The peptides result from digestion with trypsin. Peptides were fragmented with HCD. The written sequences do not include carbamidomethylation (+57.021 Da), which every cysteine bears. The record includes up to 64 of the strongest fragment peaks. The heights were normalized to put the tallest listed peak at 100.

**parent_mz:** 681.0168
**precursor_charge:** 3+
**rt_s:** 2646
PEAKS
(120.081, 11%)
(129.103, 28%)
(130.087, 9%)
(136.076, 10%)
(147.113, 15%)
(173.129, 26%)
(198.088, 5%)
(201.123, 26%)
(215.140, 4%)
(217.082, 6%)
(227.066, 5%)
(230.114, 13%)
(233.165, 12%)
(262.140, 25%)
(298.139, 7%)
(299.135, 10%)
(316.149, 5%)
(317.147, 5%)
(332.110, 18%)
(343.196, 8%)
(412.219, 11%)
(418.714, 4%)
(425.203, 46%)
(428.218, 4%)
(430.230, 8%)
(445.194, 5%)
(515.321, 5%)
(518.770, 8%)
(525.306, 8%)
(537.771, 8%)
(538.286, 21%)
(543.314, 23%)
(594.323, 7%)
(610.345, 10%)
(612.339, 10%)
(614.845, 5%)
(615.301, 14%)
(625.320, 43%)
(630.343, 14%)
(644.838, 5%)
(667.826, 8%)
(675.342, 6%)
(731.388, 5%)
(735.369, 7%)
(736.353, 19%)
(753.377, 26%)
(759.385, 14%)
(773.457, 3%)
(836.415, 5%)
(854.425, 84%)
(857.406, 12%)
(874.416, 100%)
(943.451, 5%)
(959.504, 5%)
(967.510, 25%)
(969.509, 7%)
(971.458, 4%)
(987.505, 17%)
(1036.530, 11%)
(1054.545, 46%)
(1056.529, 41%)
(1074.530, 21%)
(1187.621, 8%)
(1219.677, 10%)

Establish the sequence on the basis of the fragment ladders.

Precursor: m/z 681.0168; charge: 3+; neutral mass: 2040.029 Da.

Here is the y series, read from the C-terminus and starting from water plus a proton (19.018):
y1 147.113: +128.095 = K
y2 262.140: +115.027 = D
y3 425.203: +163.063 = Y
y4 538.286: +113.083 = L/I
y5 625.320: +87.034 = S
y6 753.377: +128.057 = Q
y7 854.425: +101.048 = T
y8 967.510: +113.085 = L/I
y9 1054.545: +87.035 = S
Between the last y ion and the whole peptide (MH+): 986.49 = a gap, left open

b ladder, starting at 1.007 for a proton, read from the N-terminus:
b ion 343.196: +342.189 = a gap, perhaps R + W
b ion 430.230: +87.034 = S
b ion 543.314: +113.084 = L/I
b ion 630.343: +87.029 = S
b ion 759.385: +129.042 = E
b ion 874.416: +115.031 = D
b ion 987.505: +113.089 = L/I
b ion 1074.530: +87.025 = S
b ion 1187.621: +113.091 = L/I

So far the sequence reads <342.189>SLSEDLSLTQSLYDK, with masses in place of the unread parts. Each L may be isoleucine.

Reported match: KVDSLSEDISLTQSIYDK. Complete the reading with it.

342.189 = KVD (calculated 342.190)
Its calculated mass is 2040.026 Da, and the precursor gives 2040.029.

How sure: firm, 99%
Fragment matches:
y1-H2O 129.103
y1-NH3 130.087
Imm-Y 136.076
y1 147.113
SL-CO internal 173.129
SL internal 201.123
LT internal 215.140
SE internal 217.082
TQ internal 230.114
y2 262.140
DSL-H2O internal 298.139
TQS-H2O internal 299.135
DSL internal 316.149
TQS internal 317.147
SED internal 332.110
b3 343.196
b4-H2O 412.219
y7-H2O 2+ 418.714
y3 425.203
b4 430.230
LSED internal 445.194
a5 515.321
y9-H2O 2+ 518.770
b5-H2O 525.306
b10 2+ 537.771
y4 538.286
b5 543.314
b6-H2O 612.339
y5 625.320
b6 630.343
b12 2+ 644.838
prec-NH3 3+ 675.342
y6-H2O 735.369
y6-NH3 736.353
y6 753.377
b7 759.385
y7-H2O 836.415
y7 854.425
b8 874.416
a9 959.504
y8 967.510
b9 987.505
y9-H2O 1036.530
y9 1054.545
b10-H2O 1056.529
b10 1074.530
b11 1187.621